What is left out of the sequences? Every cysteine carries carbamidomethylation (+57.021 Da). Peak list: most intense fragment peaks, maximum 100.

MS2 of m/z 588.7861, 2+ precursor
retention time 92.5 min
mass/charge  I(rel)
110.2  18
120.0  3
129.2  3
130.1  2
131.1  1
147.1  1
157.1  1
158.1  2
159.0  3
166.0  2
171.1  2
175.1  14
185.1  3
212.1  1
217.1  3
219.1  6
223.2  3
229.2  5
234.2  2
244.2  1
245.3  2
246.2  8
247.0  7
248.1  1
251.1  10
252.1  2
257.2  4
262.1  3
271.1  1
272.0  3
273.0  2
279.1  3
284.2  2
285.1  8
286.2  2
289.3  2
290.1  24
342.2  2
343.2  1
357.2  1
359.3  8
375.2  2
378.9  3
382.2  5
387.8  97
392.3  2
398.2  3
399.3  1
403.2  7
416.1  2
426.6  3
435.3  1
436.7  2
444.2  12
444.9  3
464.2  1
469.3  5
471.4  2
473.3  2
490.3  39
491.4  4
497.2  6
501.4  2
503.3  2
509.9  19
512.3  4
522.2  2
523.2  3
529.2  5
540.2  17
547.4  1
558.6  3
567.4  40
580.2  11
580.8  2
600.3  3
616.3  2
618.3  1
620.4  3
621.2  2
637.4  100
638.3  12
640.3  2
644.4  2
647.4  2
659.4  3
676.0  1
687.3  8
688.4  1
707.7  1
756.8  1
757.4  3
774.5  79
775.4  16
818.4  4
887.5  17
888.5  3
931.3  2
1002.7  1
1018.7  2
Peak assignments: y1 at 175.1, y2 at 246.2, y3 at 359.3, y4 at 490.3, y5 at 637.4, y6 at 774.5, y6²⁺ at 387.8, y7 at 887.5, y7²⁺ at 444.2, y8²⁺ at 509.9, b1 at 159.0, b2 at 290.1, b3 at 403.2, b4 at 540.2, b5 at 687.3, b6 at 818.4, y1-NH3 at 158.1, y2-NH3 at 229.2, y3-NH3 at 342.2, y5-NH3 at 620.4, y6-NH3 at 757.4, b2-H2O at 272.0, a2 at 262.1, a4 at 512.3, a5 at 659.4, Imm-H at 110.2, Imm-F at 120.0, y4+i at 491.4, y5+i at 638.3, b5+i at 688.4, y6+i at 775.4, y7+i at 888.5
Putative peptide: [Carbamyl]-DMLHFMIAR (confidence 0.75)
Observed mass: 1175.558 Da

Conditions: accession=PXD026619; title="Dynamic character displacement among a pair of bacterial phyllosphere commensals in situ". Species in the dataset: Rhizobium sp. Leaf68 and Sphingomonas sp. Leaf257. The digestion used trypsin. Instrument: Orbitrap Fusion (fragmentation by HCD). Expect fragment mass errors of up to 0.5 m/z.